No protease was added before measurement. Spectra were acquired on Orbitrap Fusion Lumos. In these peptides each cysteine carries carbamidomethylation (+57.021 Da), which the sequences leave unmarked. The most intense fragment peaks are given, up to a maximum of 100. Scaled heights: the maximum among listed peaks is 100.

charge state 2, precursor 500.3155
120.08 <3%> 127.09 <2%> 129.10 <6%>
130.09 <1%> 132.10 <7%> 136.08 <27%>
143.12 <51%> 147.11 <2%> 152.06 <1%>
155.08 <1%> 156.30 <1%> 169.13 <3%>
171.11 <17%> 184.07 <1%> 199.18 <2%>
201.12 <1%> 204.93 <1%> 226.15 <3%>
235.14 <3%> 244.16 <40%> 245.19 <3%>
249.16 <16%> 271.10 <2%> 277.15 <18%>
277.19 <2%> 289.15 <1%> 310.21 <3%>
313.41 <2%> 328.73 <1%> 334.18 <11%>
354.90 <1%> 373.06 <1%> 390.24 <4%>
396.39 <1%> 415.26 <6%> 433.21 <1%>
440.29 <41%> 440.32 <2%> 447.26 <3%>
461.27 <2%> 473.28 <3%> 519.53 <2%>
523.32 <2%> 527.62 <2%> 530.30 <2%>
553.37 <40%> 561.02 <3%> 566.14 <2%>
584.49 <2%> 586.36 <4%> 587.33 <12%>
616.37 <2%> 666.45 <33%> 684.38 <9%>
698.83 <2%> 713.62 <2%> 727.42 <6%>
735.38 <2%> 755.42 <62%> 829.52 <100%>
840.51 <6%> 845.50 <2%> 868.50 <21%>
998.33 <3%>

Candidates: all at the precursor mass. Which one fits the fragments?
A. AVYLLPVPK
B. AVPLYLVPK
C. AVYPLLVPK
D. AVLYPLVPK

The peptide is AVYLLPVPK (A). Matched b and y ions: 11 for A, 5 for B, 7 for C and 8 for D.

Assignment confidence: near certain, 99%
Fragment matches: 829.52: y7, 143.12: a2, 440.29: y4, 244.16: y2, 553.37: y5, 666.45: y6, 136.08: Imm-Y, 277.15: int(YL), 171.11: b2, 249.16: int(YL-28), 334.18: b3, 129.10: y1-18, 415.26: y7(2+), 390.24: int(YLL), 447.26: b4, 226.15: y2-18, 310.21: int(LPV), 147.11: y1, 277.19: y5(2+), 130.09: y1-17